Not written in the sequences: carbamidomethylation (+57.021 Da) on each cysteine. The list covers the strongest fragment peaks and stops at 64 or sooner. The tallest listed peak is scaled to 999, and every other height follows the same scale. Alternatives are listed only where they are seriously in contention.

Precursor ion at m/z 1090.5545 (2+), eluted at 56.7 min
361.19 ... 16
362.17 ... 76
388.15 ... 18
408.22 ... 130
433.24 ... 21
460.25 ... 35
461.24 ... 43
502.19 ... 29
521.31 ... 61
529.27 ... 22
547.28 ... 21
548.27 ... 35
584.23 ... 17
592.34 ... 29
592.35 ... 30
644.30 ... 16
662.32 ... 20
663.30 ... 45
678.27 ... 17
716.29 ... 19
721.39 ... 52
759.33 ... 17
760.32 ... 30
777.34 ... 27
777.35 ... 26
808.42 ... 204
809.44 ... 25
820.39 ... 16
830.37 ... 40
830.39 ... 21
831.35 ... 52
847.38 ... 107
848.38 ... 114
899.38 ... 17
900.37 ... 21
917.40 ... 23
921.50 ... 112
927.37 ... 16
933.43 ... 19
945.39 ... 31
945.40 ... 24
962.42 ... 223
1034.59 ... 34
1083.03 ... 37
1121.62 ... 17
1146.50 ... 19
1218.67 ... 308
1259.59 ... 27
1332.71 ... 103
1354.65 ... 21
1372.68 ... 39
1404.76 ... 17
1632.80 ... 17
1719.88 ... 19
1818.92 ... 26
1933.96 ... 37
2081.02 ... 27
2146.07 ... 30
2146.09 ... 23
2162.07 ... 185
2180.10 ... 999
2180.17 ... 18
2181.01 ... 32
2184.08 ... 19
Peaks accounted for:
y3 408.22
y4 521.31
y5 592.34
y6 721.39
y7 808.42
y8 921.50
y9 1034.59
y10 1121.62
y11 1218.67
y12 1332.71
y15 1632.80
y16 1719.88
y17 1818.92
y18 1933.96
y19 2081.02
b3 362.17
b4 461.24
b5 548.27
b6 663.30
b7 777.34
b8 848.38
b9 962.42
b11 1146.50
b12 1259.59
b13 1372.68
b7-H2O 759.33
b7-NH3 760.32
b8-H2O 830.37
b8-NH3 831.35
b9-NH3 945.40
b13-H2O 1354.65
a4 433.24
a8 820.39
precursor 2180.10
int(SDNA) 388.15
Potential peptides:
* VFN[+0.9840]VSDNANPSLISEAIFNK	confident
PTMs: deamidation on N3
Formula: C97H150N24O33
Monoisotopic mass: 2179.0797 Da
Bonds covered: 17 of 19
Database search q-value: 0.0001
Neutral mass: 2179.094 Da
Stretches of unproven order: F18-K20

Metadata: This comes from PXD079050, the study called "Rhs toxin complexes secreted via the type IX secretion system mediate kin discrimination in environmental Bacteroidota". Sample species: Chryseobacterium nematophagum. Experimental condition: material: culture supernatant (secreted proteins); genotype: wild type; time: overnight culture; extract: TCA precipitation. The enzyme used for digestion was trypsin. Mass spectrometer used: timsTOF HT.